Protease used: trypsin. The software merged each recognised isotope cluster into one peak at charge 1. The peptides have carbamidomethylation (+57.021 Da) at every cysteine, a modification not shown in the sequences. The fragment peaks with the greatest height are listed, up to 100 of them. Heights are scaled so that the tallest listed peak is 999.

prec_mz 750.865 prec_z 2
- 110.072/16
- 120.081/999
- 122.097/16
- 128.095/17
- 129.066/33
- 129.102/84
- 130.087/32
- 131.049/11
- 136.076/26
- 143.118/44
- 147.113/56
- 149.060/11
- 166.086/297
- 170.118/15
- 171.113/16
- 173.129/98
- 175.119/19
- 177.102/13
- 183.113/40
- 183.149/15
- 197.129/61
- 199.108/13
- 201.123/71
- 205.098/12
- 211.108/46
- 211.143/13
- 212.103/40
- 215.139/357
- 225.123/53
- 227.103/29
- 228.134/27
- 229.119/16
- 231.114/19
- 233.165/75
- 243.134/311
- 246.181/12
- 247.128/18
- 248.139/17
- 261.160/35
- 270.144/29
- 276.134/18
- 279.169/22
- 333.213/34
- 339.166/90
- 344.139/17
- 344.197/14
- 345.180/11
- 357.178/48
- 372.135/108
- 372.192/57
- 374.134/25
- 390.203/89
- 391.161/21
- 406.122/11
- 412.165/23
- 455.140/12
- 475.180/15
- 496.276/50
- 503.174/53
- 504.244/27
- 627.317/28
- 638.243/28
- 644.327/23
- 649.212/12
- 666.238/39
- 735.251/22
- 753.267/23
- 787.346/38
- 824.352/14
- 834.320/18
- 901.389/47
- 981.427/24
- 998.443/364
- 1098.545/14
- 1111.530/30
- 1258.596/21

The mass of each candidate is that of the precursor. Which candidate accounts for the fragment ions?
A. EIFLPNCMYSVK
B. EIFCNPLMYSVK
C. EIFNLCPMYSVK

Option A.

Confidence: 99%
Assigned peaks:
mz,ion
120.081,imm. F
129.102,y1-H2O
130.087,y1-NH3
136.076,imm. Y
147.113,y1
183.149,int(LP-CO)
211.143,int(LP)
212.103,int(PN)
215.139,a2
225.123,b2-H2O
233.165,int(IF-CO)
243.134,b2
246.181,y2
261.160,int(IF)
333.213,y3
372.135,int(PNC)
372.192,b3-H2O
390.203,b3
406.122,int(NCM)
455.140,int(CMY)
496.276,y4
503.174,int(PNCM)
627.317,y5
666.238,int(PNCMY)
753.267,int(PNCMYS)
787.346,y6
901.389,y7
998.443,y8
1111.530,y9
1258.596,y10